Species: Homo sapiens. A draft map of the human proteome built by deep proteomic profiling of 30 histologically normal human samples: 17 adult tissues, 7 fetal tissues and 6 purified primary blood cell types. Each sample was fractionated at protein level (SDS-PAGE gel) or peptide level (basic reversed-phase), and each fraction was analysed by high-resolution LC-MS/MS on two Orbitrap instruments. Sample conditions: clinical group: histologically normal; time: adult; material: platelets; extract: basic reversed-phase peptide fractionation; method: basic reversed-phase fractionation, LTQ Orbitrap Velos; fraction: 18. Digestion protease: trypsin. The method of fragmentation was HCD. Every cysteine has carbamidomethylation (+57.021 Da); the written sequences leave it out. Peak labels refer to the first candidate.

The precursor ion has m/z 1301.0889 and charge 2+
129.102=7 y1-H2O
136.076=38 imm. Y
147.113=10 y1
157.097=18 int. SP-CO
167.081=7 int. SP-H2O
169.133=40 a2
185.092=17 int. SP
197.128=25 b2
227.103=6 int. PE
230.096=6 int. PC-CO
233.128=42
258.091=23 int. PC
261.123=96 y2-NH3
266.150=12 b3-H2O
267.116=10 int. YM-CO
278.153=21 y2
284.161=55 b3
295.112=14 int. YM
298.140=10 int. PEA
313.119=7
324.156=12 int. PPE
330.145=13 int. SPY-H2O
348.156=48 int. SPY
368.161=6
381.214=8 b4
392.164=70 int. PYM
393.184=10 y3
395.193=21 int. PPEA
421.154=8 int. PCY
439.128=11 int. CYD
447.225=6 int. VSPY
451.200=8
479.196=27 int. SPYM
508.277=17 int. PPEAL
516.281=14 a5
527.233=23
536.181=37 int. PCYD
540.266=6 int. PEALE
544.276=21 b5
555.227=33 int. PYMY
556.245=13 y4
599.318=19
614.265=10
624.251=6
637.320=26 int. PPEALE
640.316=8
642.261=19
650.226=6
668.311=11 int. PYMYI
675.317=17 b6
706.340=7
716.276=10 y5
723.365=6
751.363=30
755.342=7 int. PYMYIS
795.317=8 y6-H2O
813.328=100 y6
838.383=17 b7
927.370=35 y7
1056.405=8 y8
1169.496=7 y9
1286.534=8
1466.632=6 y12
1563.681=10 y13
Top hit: PVSPYMYISPPEALENPCYDMK
Assignment confidence: very high, 99%
Modified residues: only the fixed ones | Chemical formula: C117H173N25O36S3 | Residues whose order the peaks leave open: P1-V2, I8-S9, P11-A13